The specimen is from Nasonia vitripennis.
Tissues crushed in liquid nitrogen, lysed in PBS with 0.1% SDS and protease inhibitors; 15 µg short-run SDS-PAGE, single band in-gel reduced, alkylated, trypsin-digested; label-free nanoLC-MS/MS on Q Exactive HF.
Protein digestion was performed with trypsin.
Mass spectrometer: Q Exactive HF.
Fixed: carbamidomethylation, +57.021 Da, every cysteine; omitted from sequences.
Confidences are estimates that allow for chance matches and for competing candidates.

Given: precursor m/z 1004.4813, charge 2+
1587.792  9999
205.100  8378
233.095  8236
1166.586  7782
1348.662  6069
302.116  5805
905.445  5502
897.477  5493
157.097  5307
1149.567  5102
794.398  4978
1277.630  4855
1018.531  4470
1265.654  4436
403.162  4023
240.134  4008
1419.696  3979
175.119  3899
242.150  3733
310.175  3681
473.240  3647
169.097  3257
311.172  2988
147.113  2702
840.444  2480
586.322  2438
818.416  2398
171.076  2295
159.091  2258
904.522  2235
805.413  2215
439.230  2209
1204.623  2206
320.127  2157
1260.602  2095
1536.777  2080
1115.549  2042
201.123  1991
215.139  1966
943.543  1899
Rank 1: TMSTPAAAQMLSTMLYYK
Assignment confidence: high
Molecular formula: C88H142N20O27S3
Share of listed intensity explained: 67%
Backbone bonds with an ion: 14 of 17
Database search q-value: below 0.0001
From protein: Proteasome subunit beta type-1 (100121041, A0A7M7GFD8)
Neutral mass: 2006.948 Da
Residues whose order the peaks leave open: T1-M2, P5-A6, T13-M14
Annotated peaks: 147.113 y1+, 169.097 int(PA), 201.123 int(LS), 205.100 a2+, 233.095 b2+, 240.134 int(PAA), 302.116 b3-H2O+, 310.175 y2+, 311.172 int(PAAA), 320.127 b3+, 403.162 b4-H2O+, 439.230 int(PAAAQ), 473.240 y3+, 586.322 y4+, 794.398 y14++, 818.416 y6+, 905.445 y7+, 1018.531 y8+, 1149.567 y9+, 1260.602 y10-NH3+, 1277.630 y10+, 1348.662 y11+, 1419.696 y12+, 1587.792 y14+